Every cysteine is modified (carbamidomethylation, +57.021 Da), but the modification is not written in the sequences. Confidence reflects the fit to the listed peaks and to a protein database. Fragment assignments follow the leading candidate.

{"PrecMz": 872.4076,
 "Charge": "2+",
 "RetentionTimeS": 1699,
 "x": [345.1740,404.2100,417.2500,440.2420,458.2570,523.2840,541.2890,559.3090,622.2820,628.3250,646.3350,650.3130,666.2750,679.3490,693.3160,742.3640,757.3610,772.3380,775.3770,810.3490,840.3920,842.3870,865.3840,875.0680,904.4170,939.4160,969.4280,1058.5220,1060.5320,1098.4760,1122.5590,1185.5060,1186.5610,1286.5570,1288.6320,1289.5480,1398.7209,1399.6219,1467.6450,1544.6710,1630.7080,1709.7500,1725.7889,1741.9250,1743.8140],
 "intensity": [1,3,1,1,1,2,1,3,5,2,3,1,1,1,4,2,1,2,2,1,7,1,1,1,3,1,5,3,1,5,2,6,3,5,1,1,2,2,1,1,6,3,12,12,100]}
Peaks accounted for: 404.2100 y4, 622.2820 y6 +SM, 693.3160 y7 +A, 840.3920 y8 +F, 969.4280 y9 +E, 1098.4760 y10 +E, 1185.5060 y11 +S, 1286.5570 y12 +T, 1399.6219 y13 +L, 772.3380 y15++ +GS, 1630.7080 y16 +S, 345.1740 b4, 458.2570 b5 +L, 559.3090 b6 +T, 646.3350 b7 +S, 775.3770 b8 +E, 904.4170 b9 +E, 440.2420 b5-H2O, 541.2890 b6-H2O, 628.3250 b7-H2O, 757.3610 b8-H2O
Top hit: LSGSLTSEEFASMGAEK [99%]
Formula: C73H118N18O29S
Calculated mass: 1742.8033 Da
Explained intensity: 30%
Bonds covered: 11 of 16
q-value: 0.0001
Protein: Transcription factor BYE1 (PDIGIT_LOCUS4873, A0A9W4U9B2)
Organism: Periconia digitata
Termini: one end was not made by the enzyme
Residues the ladder does not order: G3-S4, S12-M13, G14-K17

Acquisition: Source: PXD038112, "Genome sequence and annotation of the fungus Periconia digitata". Species sampled: Periconia digitata. Recorded for this sample: strain: Y3 (CNCM I-4278); material: mycelium. Proteolytic enzyme: trypsin. Tandem mass spectra were obtained on timsTOF Pro.